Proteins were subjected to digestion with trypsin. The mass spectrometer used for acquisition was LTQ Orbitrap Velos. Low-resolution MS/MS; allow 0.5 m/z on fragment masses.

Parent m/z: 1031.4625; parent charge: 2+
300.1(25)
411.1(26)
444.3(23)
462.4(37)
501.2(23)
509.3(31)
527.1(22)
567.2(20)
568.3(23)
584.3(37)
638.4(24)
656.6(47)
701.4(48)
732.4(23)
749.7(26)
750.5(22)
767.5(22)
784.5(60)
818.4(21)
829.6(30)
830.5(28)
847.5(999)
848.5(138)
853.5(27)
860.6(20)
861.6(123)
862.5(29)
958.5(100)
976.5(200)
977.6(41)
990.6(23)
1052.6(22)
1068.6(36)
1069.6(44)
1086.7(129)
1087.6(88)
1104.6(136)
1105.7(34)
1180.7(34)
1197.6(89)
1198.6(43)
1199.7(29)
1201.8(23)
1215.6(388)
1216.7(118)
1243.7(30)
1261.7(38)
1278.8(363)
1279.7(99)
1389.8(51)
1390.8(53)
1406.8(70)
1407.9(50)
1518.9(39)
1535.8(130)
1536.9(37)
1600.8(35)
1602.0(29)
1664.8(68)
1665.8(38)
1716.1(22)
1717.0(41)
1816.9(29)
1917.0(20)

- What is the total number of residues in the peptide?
  17 residues long.

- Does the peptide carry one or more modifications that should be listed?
  Yes, it carries propionamide on C8 and carbamidomethylation on C12.

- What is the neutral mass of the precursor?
  Using (m/z − 1.00728) × 2, the mass is 2060.910 Da.

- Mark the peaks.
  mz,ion
462.4,y4+
750.5,y6+
847.5,y7+
976.5,y8+
1104.6,y9+
1278.8,y10+
1406.8,y11+
1535.8,y12+
1664.8,y13+
656.6,b6+
784.5,b7+
958.5,b8+
1086.7,b9+
1215.6,b10+
1600.8,b13+
1816.9,b15+
732.4,y6-H2O+
829.6,y7-H2O+
1261.7,y10-NH3+
509.3,b5-H2O+
638.4,b6-H2O+
767.5,b7-NH3+
1068.6,b9-H2O+
1069.6,b9-NH3+
1197.6,b10-H2O+
848.5,y7+ iso1
977.6,y8+ iso1
1105.7,y9+ iso1
1216.7,b10+ iso1
1279.7,y10+ iso1
1407.9,y11+ iso1
1536.9,y12+ iso1
1602.0,b13+ iso1
1665.8,y13+ iso1

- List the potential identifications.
  VGQLEEQC(+71.04)QEPC(+57.02)QDTVK
Assignment confidence: highly likely

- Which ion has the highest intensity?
  What appears at m/z 847.5 is y7+, namely the last 7 residues (PCQDTVK), charge 1+.

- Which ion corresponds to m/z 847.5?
  m/z 847.5: y7+, the last 7 residues (PCQDTVK), charge 1+.

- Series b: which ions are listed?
  b6, b7, b8, b9, b10, b13 and b15.